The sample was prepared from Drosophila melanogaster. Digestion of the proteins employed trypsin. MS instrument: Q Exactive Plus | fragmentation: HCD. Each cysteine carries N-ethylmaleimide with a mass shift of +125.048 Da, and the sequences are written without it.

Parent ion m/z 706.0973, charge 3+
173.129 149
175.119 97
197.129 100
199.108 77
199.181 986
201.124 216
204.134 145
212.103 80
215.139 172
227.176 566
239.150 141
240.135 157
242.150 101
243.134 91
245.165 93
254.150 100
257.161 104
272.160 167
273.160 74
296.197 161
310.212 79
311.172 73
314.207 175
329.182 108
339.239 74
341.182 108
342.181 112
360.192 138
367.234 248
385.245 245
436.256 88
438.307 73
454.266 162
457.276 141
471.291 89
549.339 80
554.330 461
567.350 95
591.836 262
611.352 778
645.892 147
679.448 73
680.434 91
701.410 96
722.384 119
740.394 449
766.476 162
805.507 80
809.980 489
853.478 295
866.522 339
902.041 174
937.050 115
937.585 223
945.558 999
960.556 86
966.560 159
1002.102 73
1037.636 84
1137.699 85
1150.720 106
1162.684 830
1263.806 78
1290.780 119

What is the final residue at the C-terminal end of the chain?
Lysine [K].

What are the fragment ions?
204.13 [y2+], 457.28 [y5+], 554.33 [y6+], 611.35 [y7+], 740.39 [y8+], 853.48 [y9+], 966.56 [y10+], 1162.68 [y12+], 1290.78 [y13+], 645.89 [y13++], 809.98 [y16++], 866.52 [y17++], 902.04 [y18++], 945.56 [y19++], 1002.10 [y20++], 227.18 [b2+], 314.21 [b3+], 385.25 [b4+], 1150.72 [b11+], 1263.81 [b12+], 722.38 [y8-H2O+], 701.41 [y14-NH3++], 937.05 [y19-NH3++], 296.20 [b3-H2O+], 367.23 [b4-H2O+], 567.35 [b6-H2O+], 680.43 [b7-H2O+], 199.18 [a2+], 173.13 [internal LS-CO], 197.13 [internal PV], 201.12 [internal LS], 215.14 [internal LE-CO], 242.15 [internal LQ], 243.13 [internal LE], 254.15 [internal PGV], 257.16 [internal QK], 272.16 [internal LSA], 310.21 [internal PVL], 311.17 [internal PGVG], 329.18 [internal SLQ], 438.31 [internal KPVL]

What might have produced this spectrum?
LLSALSLQKPVLLEGPPGVGK, 0.99

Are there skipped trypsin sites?
No missed sites.

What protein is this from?
Midasin (Dmel\CG13185, A8DYB0), residues 1786 to 1806; the same sequence is also encoded elsewhere (other genes: 1).